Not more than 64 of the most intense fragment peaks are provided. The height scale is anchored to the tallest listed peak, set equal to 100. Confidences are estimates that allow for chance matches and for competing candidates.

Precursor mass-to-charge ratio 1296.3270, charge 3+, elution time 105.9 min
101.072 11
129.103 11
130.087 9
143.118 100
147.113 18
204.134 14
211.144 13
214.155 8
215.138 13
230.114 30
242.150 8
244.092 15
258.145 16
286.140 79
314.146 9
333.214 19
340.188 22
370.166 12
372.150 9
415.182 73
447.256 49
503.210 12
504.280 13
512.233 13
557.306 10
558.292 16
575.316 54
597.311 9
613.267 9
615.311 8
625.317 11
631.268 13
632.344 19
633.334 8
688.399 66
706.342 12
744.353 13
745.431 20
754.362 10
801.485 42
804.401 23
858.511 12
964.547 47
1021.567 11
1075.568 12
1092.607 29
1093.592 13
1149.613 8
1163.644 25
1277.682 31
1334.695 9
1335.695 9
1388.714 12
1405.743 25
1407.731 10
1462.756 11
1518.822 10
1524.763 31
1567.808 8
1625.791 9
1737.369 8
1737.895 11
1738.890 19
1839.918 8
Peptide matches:
  [+57.0215]-IDEPLEGSEDRIITITGTQDQIQNAQYLLQNSVK: 65%
  ID[+57.0215]EPLEGSEDRIITITGTQDQIQNAQYLLQNSVK: 5%
Precursor neutral mass: 3885.959 Da
Assigned peaks, assuming the first:
imm(Q) 101.072
y1-H2O 129.103
y1-NH3 130.087
a1 143.118
y1 147.113
int PL 211.144
int QI-CO 214.155
int IT 215.138
int TQ 230.114
int QI 242.150
int QD 244.092
a2 258.145
b2 286.140
int QNA 314.146
y3 333.214
int EPL 340.188
int QDQ 372.150
b3 415.182
y4 447.256
b4 512.233
y5-H2O 557.306
y5-NH3 558.292
y5 575.316
b5 625.317
y6 688.399
b12 2+ 706.342
b6 754.362
y7 801.485
b14-H2O 2+ 804.401
y8 964.547
y9-NH3 1075.568
y9 1092.607
y10 1163.644
y11 1277.682
y12-NH3 1388.714
y12 1405.743
y13 1518.822
b13 1524.763
b14 1625.791
b15 1738.890
b16 1839.918

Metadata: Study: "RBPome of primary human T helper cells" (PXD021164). The sample comes from Homo sapiens. Sample conditions: material: CD4+ T helper cells (TH0 culture); treatment: UV crosslinking; extract: oligo-dT RNA interactome capture eluate, RNase treated. Cleavage enzyme: trypsin. MS2 spectra: HCD, acquired on Q Exactive HF.